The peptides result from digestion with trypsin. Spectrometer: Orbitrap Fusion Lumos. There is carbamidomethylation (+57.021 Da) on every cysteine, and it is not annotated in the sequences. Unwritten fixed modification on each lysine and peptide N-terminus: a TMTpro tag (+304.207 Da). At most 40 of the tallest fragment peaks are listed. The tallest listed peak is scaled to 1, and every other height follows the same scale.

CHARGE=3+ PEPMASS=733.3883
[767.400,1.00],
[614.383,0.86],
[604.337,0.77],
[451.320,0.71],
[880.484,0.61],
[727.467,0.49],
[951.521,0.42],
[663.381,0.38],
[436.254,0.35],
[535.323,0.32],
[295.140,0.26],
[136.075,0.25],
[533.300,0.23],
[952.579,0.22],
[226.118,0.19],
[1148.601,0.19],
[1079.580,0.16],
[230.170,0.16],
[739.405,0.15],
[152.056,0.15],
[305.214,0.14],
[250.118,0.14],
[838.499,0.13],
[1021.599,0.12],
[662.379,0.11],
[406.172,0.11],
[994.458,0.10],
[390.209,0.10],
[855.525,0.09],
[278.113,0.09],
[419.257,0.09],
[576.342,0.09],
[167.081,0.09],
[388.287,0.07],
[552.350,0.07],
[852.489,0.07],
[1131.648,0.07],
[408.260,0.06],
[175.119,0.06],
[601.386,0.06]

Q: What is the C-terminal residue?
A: Lysine, symbol K.

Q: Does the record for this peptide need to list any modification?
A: Yes, the peptide is modified: phosphorylation on S8.

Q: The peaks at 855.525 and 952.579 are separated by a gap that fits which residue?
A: A gap of 97.054 fits proline (P), residue mass 97.053.

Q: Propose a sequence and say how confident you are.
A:
1) NNAYLAQS(+79.97)PQLYK: firm, 99%

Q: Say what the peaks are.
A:
767.400  b4
614.383  y2
604.337  b3
451.320  y1
880.484  b5
727.467  y3
951.521  b6
136.075  immonium Y
533.300  b2
952.579  y5
226.118  internal PQ
1148.601  b8-H3PO4
1079.580  b7
739.405  a4
305.214  tag ion
838.499  y4-NH3
1021.599  y6-H3PO4
855.525  y4
419.257  b1
576.342  a3
852.489  a5

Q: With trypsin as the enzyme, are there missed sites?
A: No site was missed.